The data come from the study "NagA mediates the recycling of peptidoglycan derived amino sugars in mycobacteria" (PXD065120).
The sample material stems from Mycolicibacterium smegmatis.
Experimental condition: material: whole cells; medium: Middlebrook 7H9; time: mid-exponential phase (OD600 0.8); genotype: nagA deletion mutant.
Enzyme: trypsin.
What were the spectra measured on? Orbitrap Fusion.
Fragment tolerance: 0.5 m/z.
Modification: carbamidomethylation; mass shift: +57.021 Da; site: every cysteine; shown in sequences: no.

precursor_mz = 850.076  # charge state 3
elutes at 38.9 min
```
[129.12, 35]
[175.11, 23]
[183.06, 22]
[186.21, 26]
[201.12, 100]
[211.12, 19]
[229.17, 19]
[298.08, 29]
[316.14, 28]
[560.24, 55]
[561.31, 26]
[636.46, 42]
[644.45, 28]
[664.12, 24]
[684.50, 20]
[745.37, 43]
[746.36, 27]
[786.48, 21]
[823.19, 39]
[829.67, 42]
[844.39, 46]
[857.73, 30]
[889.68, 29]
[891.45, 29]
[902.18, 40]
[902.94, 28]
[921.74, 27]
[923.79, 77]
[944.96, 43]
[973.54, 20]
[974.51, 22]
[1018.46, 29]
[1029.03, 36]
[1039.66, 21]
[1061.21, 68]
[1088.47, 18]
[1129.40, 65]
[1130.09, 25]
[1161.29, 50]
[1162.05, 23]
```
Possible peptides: {"EVSISEVRQEGM(ox)VDEVGKPCGAR": "probable"}
Mods: oxidation on M12; Formula: C103H174N32O39S2; Monoisotopic mass: 2547.2057 Da; Intensity explained: 33%; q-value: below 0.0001; Source protein: Homoserine dehydrogenase (MSMEG_4957, A0R221); Protein's organism: Mycolicibacterium smegmatis; Precursor neutral mass: 2547.206 Da
Fragment ions: 175.11 = y1, 201.12 = a2, 211.12 = b2-H2O, 229.17 = b2, 298.08 = b3-H2O, 316.14 = b3, 560.24 = y5, 561.31 = y5 iso1, 745.37 = y7, 746.36 = y7 iso1, 844.39 = y8, 973.54 = y9, 1088.47 = y10